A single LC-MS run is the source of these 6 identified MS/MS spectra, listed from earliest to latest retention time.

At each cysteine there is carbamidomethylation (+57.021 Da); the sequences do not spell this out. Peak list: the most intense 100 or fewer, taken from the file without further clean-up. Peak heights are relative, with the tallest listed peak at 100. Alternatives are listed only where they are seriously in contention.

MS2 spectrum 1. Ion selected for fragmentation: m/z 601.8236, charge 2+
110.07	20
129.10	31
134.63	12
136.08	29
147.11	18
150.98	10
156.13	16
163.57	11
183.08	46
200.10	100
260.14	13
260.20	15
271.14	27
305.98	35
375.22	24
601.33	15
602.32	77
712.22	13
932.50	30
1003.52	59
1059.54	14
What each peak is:
147.11 y1 +K
260.20 y2 +L
375.22 y3 +D
932.50 y9
1003.52 y10 +A
200.10 b2 +AQ
271.14 b3 +A
129.10 y1-H2O
183.08 b2-NH3
Possible sequences:
1. AQASLNSGVDLK [0.90]

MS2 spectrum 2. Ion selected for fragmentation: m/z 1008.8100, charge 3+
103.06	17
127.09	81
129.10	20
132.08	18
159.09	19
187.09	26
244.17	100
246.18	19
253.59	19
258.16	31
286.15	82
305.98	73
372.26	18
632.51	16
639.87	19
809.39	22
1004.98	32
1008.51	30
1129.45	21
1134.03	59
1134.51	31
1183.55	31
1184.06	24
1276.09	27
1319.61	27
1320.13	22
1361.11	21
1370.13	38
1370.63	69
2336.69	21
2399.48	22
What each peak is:
244.17 y2 +PK
372.26 y3 +K
809.39 y14++
1004.98 y17++ +YDL
1134.03 y19++ +EE
1183.55 y20++ +V
1276.09 y22++ +GQ
1319.61 y23++ +S
1370.13 y24++ +T
286.15 b2 +VW
129.10 y1-H2O
1361.11 y24-H2O++
258.16 a2
159.09 immonium W
1184.06 y20++ M+1
1370.63 y24++ M+1
Possible sequences:
1. VWTSGQVEEYDLDADDINSRVEMKPK [0.90]

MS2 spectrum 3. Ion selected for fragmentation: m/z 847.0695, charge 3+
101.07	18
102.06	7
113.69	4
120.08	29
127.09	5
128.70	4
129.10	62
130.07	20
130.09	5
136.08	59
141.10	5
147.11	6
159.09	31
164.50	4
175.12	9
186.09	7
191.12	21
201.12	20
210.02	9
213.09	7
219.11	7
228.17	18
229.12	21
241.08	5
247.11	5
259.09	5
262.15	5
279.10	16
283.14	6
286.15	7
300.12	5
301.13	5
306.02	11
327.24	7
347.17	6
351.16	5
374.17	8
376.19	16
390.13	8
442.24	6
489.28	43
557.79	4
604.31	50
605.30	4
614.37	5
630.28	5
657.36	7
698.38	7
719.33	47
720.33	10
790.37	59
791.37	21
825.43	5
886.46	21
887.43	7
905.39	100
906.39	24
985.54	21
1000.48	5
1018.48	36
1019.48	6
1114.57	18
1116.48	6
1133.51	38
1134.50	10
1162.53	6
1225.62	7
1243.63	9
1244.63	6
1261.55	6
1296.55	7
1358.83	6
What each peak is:
175.12 y1 +R
262.15 y2 +S
376.19 y3 +N
489.28 y4 +I
604.31 y5 +D
719.33 y6 +D
790.37 y7 +A
905.39 y8 +D
1018.48 y9 +L
1133.51 y10 +D
1296.55 y11 +Y
228.17 b2 +VK
327.24 b3 +V
614.37 b5 +WT
886.46 b8 +SGQ
985.54 b9 +V
1114.57 b10 +E
557.79 b10++
1243.63 b11 +E
351.16 y6-H2O++
1000.48 y9-H2O
1116.48 y10-NH3
1225.62 b11-H2O
186.09 internal GQ
201.12 internal VE-CO
229.12 internal VE
241.08 internal EE-H2O
259.09 internal EE
279.10 internal YD
286.15 internal VW
374.17 internal TSGQ
101.07 immonium Q
102.06 immonium E
136.08 immonium Y
159.09 immonium W
720.33 y6 M+1
906.39 y8 M+1
1019.48 y9 M+1
1244.63 b11 M+1
Possible sequences:
1. VKVWTSGQVEEYDLDADDINSR [0.99]

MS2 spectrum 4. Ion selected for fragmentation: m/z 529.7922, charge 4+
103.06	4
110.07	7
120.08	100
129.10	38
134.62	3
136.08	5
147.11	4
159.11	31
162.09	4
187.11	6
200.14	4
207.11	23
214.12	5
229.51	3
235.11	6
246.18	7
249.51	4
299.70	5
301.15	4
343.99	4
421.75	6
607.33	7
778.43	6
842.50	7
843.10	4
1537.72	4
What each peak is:
147.11 y1 +K
246.18 y2 +V
842.50 y7
421.75 y7++
607.33 y10++ +HFS
778.43 y13++ +DVK
235.11 b2 +FS
129.10 y1-H2O
299.70 y5-H2O++
207.11 a2
159.11 internal SV-CO
187.11 internal SV
214.12 internal VN
301.15 internal SVN
110.07 immonium H
120.08 immonium F
Possible sequences:
1. FSVNLDVKHFSPEELKVK [0.90]

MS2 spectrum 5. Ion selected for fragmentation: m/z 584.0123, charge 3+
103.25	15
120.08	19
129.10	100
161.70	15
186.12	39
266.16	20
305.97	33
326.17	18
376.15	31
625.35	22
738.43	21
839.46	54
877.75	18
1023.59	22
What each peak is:
625.35 y5
738.43 y6 +L
839.46 y7 +T
1023.59 y9 +AL
186.12 b2 +GK
129.10 y1-H2O
266.16 y2-H2O
Possible sequences:
1. GKISIVEALTLLNNHK [0.90]

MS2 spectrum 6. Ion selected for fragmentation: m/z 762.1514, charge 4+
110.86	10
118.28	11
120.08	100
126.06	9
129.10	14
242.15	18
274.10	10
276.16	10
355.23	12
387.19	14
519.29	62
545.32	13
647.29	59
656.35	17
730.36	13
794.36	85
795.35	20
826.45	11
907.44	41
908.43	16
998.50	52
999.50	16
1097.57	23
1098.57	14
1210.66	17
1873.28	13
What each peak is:
519.29 y4
656.35 y5 +H
826.45 y7 +AV
276.16 y7+++
998.50 y9 +GD
1097.57 y10 +V
1210.66 y11 +L
647.29 b6
794.36 b7 +F
907.44 b8 +L
129.10 y1-H2O
730.36 b7-CH4SO
242.15 internal LQ
274.10 internal SEG
355.23 internal ILQ
120.08 immonium F
795.35 b7 M+1
999.50 y9 M+1
1098.57 y10 M+1
Possible sequences:
1. M[Oxidation]RQSGAFLSTSEGLILQLVGDAVHPQFK [0.90]

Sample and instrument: Source organism: Homo sapiens. Recorded for this sample: run type: fraction series; material: kidney cortex biopsy, pooled; fraction: gel slice 20. The proteins were cleaved with trypsin. Run on Q Exactive HF.